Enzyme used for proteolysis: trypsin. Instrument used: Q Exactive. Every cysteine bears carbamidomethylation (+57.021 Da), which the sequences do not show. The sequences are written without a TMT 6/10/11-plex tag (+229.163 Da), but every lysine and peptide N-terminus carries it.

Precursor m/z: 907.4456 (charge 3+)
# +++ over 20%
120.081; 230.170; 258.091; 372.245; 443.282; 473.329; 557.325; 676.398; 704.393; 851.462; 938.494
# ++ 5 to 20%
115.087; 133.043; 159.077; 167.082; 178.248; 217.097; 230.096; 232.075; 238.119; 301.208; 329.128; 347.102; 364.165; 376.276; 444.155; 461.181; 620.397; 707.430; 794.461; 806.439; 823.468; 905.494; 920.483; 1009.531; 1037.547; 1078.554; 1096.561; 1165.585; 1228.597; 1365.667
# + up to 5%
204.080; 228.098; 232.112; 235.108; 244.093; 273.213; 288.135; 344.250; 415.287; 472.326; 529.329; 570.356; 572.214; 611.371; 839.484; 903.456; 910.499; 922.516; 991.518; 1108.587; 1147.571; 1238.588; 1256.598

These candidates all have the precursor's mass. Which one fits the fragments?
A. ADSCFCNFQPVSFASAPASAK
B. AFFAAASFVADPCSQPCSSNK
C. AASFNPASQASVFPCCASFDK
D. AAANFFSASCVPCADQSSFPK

Pick D, AAANFFSASCVPCADQSSFPK.

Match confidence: 99%
Peak identities:
y(1) 376.28
y(2) 473.33
y(3) 620.40
y(4) 707.43
y(5) 794.46
y(6) 922.52
y(7) 1037.55
y(8) 1108.59
y(10) 1365.67
b(1) 301.21
b(2) 372.25
b(3) 443.28
b(4) 557.33
b(5) 704.39
b(6) 851.46
b(7) 938.49
b(8) 1009.53
b(9) 1096.56
b(10) 1256.60
y(6)-NH3 905.49
b(7)-H2O 920.48
b(8)-H2O 991.52
b(9)-H2O 1078.55
b(10)-H2O 1238.59
a(1) 273.21
a(2) 344.25
a(3) 415.29
a(4) 529.33
a(5) 676.40
a(6) 823.47
a(7) 910.50
a(10) 1228.60
internal SA 159.08
internal CA-CO 204.08
internal FS-H2O 217.10
internal PC-CO 230.10
internal CA 232.08
internal FS 235.11
internal DQ 244.09
internal PC 258.09
internal PCA 329.13
internal CAD 347.10
internal PCAD 444.16
internal PCADQ 572.21
imm(F) 120.08
imm(C(cam)) 133.04
intact tag 230.17